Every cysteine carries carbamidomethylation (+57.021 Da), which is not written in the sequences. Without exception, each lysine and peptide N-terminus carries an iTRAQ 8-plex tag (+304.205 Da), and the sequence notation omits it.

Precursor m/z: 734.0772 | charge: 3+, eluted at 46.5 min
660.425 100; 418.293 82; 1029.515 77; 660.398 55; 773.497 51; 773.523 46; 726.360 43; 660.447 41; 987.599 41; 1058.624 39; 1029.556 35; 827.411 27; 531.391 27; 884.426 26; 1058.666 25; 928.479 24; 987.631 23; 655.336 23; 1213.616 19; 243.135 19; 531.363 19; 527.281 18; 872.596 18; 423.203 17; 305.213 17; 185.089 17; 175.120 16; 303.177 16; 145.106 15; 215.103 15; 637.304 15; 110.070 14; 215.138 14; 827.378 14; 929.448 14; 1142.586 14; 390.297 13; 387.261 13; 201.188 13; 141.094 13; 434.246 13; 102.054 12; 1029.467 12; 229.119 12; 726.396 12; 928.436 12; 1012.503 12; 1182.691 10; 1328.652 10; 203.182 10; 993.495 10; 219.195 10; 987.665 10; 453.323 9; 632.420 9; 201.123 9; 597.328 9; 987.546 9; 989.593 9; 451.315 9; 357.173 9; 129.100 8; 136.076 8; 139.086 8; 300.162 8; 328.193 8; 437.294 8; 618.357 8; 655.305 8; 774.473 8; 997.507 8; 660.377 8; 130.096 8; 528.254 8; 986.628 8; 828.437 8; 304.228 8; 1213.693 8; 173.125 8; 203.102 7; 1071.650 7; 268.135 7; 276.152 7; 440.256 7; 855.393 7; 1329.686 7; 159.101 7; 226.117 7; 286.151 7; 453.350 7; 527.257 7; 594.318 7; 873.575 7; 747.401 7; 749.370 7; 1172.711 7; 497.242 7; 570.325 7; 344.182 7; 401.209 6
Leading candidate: IIEIVDAITTTAQSHQR (99%)
PTMs: only the fixed ones
Elemental formula: C88[13C]7H162N27[15N]O31
Theoretical neutral mass: 2199.2166 Da
Explained intensity: 46%
Backbone bonds with an ion: 13 of 16
Protein match: ATP-dependent 6-phosphofructokinase (PFKM, A0ABI8AH60)
Location: 262-278
Measured neutral mass: 2199.210 Da
Residues whose order the peaks leave open: Q13-H15
Peak assignments:
m/z 102.05: imm E
m/z 110.07: imm H
m/z 175.12: y1
m/z 203.10: internal TT
m/z 215.10: internal VD
m/z 215.14: internal IT
m/z 243.14: internal IE
m/z 286.15: y2-NH3
m/z 303.18: y2
m/z 305.21: cleaved tag
m/z 390.30: a1
m/z 418.29: b1
m/z 423.20: y3-NH3
m/z 531.39: b2
m/z 632.42: a3
m/z 637.30: y5-H2O
m/z 655.34: y5
m/z 660.43: b3
m/z 726.36: y6
m/z 773.50: b4
m/z 827.41: y7
m/z 987.60: b6
m/z 1029.52: y9
m/z 1058.62: b7
m/z 1142.59: y10
m/z 1213.62: y11
m/z 1328.65: y12

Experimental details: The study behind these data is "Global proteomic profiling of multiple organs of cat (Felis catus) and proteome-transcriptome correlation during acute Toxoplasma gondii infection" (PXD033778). Organism: Felis catus. The sample: time: 7 days post-infection. The digest was prepared with trypsin. MS instrument: TripleTOF 5600.